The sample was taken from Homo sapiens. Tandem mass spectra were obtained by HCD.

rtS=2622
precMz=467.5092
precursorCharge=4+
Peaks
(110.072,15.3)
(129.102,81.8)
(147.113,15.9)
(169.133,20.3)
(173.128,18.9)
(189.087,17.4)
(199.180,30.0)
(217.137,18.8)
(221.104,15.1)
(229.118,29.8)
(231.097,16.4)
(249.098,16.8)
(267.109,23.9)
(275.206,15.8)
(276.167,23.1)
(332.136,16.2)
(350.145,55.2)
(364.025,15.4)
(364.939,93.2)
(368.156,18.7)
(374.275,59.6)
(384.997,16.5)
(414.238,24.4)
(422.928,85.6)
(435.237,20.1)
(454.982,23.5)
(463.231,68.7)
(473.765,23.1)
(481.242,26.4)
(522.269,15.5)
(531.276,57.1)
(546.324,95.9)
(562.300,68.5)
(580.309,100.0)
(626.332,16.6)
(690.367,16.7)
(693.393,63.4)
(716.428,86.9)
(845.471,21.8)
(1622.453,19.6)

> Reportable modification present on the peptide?
No, nothing to report.

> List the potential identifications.
EHTLVLLDTEGLGDVKK
Estimated probability: 0.99
Could also be: -

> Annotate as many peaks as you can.
H immonium at 110.07, y1-H2O at 129.10, y1 at 147.11, int(LD) at 229.12, int(TE) at 231.10, b2-H2O at 249.10, b2 at 267.11, y2 at 275.21, b3-H2O at 350.15, b3 at 368.16, y3 at 374.28, y8-H2O++ at 414.24, b4-H2O at 463.23, y9++ at 473.77, b4 at 481.24, y10-H2O++ at 522.27, y10++ at 531.28, y5 at 546.32, b5-H2O at 562.30, b5 at 580.31, b6 at 693.39, y7 at 716.43, y8 at 845.47

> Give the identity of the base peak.
m/z 580.309 is identified as b5, representing the first 5 residues (EHTLV), charge 1+.

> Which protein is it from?
Guanylate-binding protein 3 (GBP3, Q9H0R5), residues 90 to 106.